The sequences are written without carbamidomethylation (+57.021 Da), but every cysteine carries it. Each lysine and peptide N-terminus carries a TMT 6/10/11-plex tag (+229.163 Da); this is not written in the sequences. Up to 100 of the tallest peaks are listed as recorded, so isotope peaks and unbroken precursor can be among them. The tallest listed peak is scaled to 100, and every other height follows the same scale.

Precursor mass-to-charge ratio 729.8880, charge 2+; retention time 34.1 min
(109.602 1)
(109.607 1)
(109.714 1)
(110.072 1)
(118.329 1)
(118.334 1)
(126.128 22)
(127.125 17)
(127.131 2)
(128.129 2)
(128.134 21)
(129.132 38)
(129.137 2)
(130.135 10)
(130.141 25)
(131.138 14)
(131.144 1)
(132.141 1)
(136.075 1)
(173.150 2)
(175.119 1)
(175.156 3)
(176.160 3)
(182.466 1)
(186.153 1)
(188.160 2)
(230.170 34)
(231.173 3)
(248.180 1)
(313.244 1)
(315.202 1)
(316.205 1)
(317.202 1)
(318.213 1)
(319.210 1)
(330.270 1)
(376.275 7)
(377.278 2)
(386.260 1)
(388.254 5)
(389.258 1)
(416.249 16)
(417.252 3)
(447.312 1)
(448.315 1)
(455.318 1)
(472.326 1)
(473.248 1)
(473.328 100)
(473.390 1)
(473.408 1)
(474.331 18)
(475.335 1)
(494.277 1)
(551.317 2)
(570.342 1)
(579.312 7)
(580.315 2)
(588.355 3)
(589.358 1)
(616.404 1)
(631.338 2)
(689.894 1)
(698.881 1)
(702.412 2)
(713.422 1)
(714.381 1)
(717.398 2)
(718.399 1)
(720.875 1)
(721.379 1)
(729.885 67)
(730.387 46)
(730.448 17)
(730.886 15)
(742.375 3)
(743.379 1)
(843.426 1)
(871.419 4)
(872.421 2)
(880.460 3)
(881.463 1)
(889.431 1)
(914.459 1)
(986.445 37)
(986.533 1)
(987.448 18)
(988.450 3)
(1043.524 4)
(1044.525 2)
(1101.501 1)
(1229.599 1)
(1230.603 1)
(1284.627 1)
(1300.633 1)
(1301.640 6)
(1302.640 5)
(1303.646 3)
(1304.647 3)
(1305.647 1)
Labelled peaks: 126.128 reporter, 127.125 reporter, 127.131 reporter, 128.129 reporter, 128.134 reporter, 129.132 reporter, 129.137 reporter, 130.135 reporter, 130.141 reporter, 131.138 reporter, 131.144 reporter, 132.141 reporter 13C, 136.075 immonium Y, 230.170 whole tag, 231.173 whole tag 13C, 376.275 y1, 377.278 y1 13C, 388.254 a1, 389.258 a1 13C, 416.249 b1, 417.252 b1 13C, 455.318 y2-H2O, 473.328 y2, 474.331 y2 13C, 475.335 y2 13C2, 551.317 a2, 570.342 y3-H2O, 579.312 b2, 580.315 b2 13C, 588.355 y3, 589.358 y3 13C, 714.381 a3, 717.398 y4, 718.399 y4 13C, 720.875 parent-H2O++, 721.379 parent-H2O++ 13C, 729.885 parent++, 730.387 parent++ 13C, 730.886 parent++ 13C2, 742.375 b3, 743.379 b3 13C, 843.426 a4, 871.419 b4, 872.421 b4 13C, 880.460 y5, 881.463 y5 13C, 986.445 b5, 987.448 b5 13C, 988.450 b5 13C2, 1043.524 y6, 1044.525 y6 13C
Match: WYYEDPK [firm]
Modified residues: only the fixed ones; Intensity explained: 88%; Bond coverage: 6 of 6; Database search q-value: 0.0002; Source protein: Rubrerythrin (DQK91_21470, A0A6P1ZEA9)

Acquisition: Sample from Oceanidesulfovibrio marinus. Sample conditions: run type: fraction series; strain: CS1; material: cells. Peptides were generated by digestion with trypsin. These are HCD spectra acquired on Q Exactive Plus.